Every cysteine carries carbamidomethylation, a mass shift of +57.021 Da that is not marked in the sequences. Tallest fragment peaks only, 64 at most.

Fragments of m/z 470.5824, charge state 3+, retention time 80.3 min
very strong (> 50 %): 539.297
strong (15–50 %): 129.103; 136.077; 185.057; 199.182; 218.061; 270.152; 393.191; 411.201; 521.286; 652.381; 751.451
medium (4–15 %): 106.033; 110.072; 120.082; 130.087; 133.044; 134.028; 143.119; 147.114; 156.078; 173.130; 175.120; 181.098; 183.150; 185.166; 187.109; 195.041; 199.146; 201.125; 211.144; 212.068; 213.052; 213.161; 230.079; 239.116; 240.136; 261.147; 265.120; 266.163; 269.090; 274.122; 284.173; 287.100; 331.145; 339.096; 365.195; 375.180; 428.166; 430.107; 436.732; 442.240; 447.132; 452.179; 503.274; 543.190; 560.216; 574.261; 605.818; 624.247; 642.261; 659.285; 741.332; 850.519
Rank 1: NN[Deamidated]GCLVVLPGTHK
P(correct): 95%
Runners-up: none
PTMs: deamidation on N2
Elemental formula: C60H100N18O19S
Theoretical neutral mass: 1408.7133 Da
Share of listed intensity explained: 66%
Source protein: Phytanoyl-CoA dioxygenase, peroxisomal (PHYH, O14832)
Position in protein: 202-214
Taxon: Homo sapiens
Precursor neutral mass: 1408.725 Da
Stretches of unproven order: N1-N2, G10-T11
Fragment annotation:
y1: 147.114
y2: 284.173
y4: 442.240
y5: 539.297
y5++: 270.152
y6: 652.381
y7: 751.451
y8: 850.519
b2: 230.079
b3: 287.100
b4: 447.132
b5: 560.216
b6: 659.285
y1-H2O: 129.103
y1-NH3: 130.087
y2-H2O: 266.163
y5-H2O: 521.286
y5-H2O++: 261.147
b2-H2O: 212.068
b2-NH3: 213.052
b3-H2O: 269.090
b4-NH3: 430.107
b5-NH3: 543.190
b6-NH3: 642.261
b7-NH3: 741.332
internal-LP-CO: 183.150
internal-LV-CO: 185.166
internal-VV: 199.146
internal-LP: 211.144
internal-LV: 213.161
internal-GC: 218.061
internal-TH: 239.116
internal-CL: 274.122
internal-GCL: 331.145
internal-PGTH: 393.191
immonium H: 110.072
immonium C(cam): 133.044

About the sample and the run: This sample is of Homo sapiens origin. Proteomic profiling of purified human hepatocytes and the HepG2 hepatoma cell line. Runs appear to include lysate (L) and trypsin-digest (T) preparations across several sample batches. Sample conditions: method: Q Exactive, LC-MS/MS. The proteins had been digested by trypsin. Method used for fragmentation: HCD.